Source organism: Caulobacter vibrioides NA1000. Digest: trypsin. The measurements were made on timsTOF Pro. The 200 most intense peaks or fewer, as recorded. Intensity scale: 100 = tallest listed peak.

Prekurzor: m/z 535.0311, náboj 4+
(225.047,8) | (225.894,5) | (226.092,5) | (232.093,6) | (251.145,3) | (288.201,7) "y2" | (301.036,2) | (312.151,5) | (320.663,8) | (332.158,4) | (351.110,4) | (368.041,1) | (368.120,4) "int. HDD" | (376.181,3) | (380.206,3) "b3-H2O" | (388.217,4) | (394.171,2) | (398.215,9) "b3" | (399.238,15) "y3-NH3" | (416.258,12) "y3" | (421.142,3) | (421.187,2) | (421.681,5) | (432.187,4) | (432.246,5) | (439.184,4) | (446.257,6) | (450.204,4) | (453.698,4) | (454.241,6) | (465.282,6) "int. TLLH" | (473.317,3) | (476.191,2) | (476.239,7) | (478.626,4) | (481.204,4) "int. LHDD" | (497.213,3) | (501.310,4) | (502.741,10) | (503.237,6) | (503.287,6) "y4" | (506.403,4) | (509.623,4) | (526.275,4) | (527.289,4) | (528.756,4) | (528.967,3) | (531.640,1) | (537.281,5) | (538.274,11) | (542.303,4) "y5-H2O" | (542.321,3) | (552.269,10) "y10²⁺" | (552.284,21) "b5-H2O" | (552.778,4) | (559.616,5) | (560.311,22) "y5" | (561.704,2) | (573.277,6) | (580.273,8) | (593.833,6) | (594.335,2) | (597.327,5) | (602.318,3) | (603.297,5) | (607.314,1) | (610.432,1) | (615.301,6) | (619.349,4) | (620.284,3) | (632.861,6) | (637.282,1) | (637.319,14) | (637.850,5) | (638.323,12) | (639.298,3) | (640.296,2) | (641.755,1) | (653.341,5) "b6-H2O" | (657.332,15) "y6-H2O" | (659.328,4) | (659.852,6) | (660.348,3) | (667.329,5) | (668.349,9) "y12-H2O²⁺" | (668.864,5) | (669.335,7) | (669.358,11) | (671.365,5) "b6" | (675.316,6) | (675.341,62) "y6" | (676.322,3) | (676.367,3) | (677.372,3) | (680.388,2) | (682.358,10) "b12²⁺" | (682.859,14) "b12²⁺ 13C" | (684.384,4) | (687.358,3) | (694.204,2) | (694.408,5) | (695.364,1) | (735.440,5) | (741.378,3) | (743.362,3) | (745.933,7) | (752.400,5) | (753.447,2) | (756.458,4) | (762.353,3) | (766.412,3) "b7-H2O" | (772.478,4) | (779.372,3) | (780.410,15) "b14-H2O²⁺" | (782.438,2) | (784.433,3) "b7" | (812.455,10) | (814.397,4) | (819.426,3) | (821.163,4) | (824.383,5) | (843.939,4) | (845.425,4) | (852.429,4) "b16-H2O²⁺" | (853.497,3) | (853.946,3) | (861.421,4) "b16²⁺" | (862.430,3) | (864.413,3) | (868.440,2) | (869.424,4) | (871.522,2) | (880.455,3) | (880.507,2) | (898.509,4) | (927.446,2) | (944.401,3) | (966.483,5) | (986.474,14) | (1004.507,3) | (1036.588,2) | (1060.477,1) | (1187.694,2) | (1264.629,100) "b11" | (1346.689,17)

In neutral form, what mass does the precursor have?
The m/z less the proton mass (1.00728), all multiplied by 4, is 2136.095 Da.

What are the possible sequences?
FIHTATLLHDDVVDGSQLR
Probability correct: 0.99